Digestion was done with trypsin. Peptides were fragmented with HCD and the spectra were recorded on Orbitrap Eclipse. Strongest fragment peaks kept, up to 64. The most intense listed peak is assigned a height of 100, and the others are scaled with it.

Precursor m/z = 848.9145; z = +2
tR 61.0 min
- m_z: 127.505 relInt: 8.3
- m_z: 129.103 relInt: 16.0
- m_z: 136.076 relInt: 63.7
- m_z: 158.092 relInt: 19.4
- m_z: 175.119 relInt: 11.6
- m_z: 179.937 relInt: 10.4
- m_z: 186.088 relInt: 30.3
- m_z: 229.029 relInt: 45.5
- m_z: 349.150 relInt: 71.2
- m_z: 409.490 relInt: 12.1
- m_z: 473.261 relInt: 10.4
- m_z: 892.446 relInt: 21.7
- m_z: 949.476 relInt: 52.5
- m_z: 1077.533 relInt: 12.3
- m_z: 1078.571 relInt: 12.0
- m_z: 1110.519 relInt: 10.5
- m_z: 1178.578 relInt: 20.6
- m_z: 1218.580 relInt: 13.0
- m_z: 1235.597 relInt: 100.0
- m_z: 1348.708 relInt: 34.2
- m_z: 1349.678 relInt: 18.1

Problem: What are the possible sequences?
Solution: NAYIGTQGPLENTYR (confidence 99%)

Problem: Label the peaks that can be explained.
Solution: y11 at 1235.597; b3 at 349.150; imm(Y) at 136.076; y8 at 949.476; b2 at 186.088; y7 at 892.446; y10 at 1178.578; a2 at 158.092; y11-NH3 at 1218.580; y9 at 1077.533; y1 at 175.119